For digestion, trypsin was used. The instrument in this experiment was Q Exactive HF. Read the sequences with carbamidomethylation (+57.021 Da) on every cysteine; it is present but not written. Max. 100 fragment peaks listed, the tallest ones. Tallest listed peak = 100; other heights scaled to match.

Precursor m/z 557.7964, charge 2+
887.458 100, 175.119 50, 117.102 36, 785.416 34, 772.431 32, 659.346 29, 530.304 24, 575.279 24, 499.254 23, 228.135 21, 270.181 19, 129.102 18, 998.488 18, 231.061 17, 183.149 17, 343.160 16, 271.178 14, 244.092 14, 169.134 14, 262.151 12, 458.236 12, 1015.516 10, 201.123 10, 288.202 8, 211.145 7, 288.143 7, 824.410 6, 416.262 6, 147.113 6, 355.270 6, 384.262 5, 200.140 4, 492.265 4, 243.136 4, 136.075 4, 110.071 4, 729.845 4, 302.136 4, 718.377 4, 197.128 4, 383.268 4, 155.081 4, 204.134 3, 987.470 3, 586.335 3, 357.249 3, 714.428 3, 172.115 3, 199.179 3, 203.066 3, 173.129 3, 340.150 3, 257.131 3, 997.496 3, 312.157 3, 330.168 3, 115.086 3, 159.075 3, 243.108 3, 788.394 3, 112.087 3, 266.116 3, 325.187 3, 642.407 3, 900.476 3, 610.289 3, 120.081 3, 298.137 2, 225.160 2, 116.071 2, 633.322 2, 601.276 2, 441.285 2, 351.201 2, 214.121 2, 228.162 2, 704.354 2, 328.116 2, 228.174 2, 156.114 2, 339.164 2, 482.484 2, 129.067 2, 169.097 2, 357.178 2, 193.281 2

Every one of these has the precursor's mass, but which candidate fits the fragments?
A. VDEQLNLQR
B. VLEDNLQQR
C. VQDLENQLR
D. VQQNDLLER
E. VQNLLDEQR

Option C.

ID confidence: 0.99
Annotation:
112.087 → immonium R-NH3
175.119 → y1
200.140 → a2
228.135 → b2
243.108 → int NQ
244.092 → int QD
271.178 → y2-NH3
288.202 → y2
343.160 → b3
357.178 → int QDL
416.262 → y3
499.254 → y8-H2O++
530.304 → y4
659.346 → y5
772.431 → y6
887.458 → y7
998.488 → y8-NH3
1015.516 → y8